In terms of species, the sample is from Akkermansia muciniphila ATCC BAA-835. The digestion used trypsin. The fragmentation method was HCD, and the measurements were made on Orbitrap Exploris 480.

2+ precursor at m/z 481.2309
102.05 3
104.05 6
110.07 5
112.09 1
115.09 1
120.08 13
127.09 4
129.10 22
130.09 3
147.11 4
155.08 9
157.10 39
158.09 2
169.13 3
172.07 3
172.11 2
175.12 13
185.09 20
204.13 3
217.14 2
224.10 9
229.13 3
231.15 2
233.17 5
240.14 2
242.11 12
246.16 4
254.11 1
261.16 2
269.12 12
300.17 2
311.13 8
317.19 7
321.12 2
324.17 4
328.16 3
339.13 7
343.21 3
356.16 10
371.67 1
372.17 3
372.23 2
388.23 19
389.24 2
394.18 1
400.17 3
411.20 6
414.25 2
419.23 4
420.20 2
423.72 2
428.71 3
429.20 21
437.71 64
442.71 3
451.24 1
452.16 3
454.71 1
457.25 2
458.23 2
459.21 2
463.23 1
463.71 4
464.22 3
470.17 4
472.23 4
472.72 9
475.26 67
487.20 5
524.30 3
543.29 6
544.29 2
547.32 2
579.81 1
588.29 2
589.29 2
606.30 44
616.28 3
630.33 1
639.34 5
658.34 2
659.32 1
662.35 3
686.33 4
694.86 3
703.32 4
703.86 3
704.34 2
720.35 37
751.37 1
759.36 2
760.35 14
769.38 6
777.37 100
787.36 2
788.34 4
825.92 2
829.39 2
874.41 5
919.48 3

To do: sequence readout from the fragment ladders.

Taking the precursor at m/z 481.2309 with its charge of 2+, we get a neutral mass of 960.447 Da.

The y series goes from the C-terminus, and its starting value is water plus a proton (19.018):
y1 175.12: +156.10 = R
y2 246.16: +71.04 = A
y3 317.19: +71.03 = A
y4 388.23: +71.04 = A
y5 475.26: +87.03 = S
y6 606.30: +131.04 = M
y7 720.35: +114.05 = N
y8 777.37: +57.02 = G
y9 874.41: +97.04 = P
Mass difference, last y ion to MH+: 87.04 = S

b ions in order from the N-terminus, measured from a proton (1.007):
b2 185.09: +184.08 = possibly P + S
b3 242.11: +57.02 = G
b4 356.16: +114.05 = N
b5 487.20: +131.04 = M

For the matched peptide, SPGNMSAAAR, the calculated mass is 960.445 Da.

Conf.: 0.99
Peak identities:
* 175.12 = y1
* 246.16 = y2
* 317.19 = y3
* 388.23 = y4
* 475.26 = y5
* 606.30 = y6
* 720.35 = y7
* 777.37 = y8
* 874.41 = y9
* 437.71 = y9^2+
* 185.09 = b2
* 242.11 = b3
* 356.16 = b4
* 487.20 = b5
* 158.09 = y1-17
* 229.13 = y2-17
* 300.17 = y3-17
* 457.25 = y5-18
* 458.23 = y5-17
* 588.29 = y6-18
* 703.32 = y7-17
* 759.36 = y8-18
* 760.35 = y8-17
* 428.71 = y9-18^2+
* 429.20 = y9-17^2+
* 224.10 = b3-18
* 339.13 = b4-17
* 470.17 = b5-17
* 157.10 = a2
* 328.16 = a4
* 472.72 = p-17^2+
* 127.09 = int. PG-28
* 155.08 = int. PG
* 172.07 = int. GN
* 269.12 = int. PGN
* 400.17 = int. PGNM
* 104.05 = Imm-M
* 112.09 = Imm-R-17